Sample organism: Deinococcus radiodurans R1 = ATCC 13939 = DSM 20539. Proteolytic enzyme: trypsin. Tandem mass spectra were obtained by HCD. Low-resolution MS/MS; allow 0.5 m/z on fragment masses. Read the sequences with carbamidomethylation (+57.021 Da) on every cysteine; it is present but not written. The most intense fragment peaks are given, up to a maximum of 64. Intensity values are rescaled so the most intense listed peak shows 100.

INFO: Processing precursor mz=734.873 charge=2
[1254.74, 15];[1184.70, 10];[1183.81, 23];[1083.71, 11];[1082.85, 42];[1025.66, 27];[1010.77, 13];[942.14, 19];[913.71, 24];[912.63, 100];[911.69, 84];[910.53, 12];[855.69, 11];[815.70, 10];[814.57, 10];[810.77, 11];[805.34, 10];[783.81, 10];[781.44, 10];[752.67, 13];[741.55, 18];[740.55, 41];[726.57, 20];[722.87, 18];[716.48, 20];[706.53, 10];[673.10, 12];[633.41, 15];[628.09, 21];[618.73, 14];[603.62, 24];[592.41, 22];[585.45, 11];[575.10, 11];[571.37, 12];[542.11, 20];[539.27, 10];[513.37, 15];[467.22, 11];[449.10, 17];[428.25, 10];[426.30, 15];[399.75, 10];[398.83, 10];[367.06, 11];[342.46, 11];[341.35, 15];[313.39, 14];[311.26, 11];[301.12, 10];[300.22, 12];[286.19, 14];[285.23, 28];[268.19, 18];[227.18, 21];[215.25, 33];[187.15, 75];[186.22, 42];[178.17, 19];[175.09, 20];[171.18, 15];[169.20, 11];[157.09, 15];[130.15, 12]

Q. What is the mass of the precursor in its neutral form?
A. 1467.731 Da, calculated as (m/z − 1.00728) × 2.

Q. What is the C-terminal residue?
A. R = arginine.

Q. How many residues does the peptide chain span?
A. 14 residues long.

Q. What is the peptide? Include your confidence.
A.
1) DVATGLGDHSELVR (0.99)

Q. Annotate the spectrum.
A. y5 = 603.62, y6 = 740.55, y7 = 855.69, y8 = 912.63, y9 = 1025.66, y10 = 1082.85, y11 = 1183.81, y12 = 1254.74, y12²⁺ = 628.09, b2 = 215.25, y5-H2O = 585.45, b3-H2O = 268.19, b5-H2O = 426.30, a2 = 187.15, y10²⁺ or b11²⁺ = 542.11, y6+i = 741.55, y8+i = 913.71, y10+i = 1083.71, y11+i = 1184.70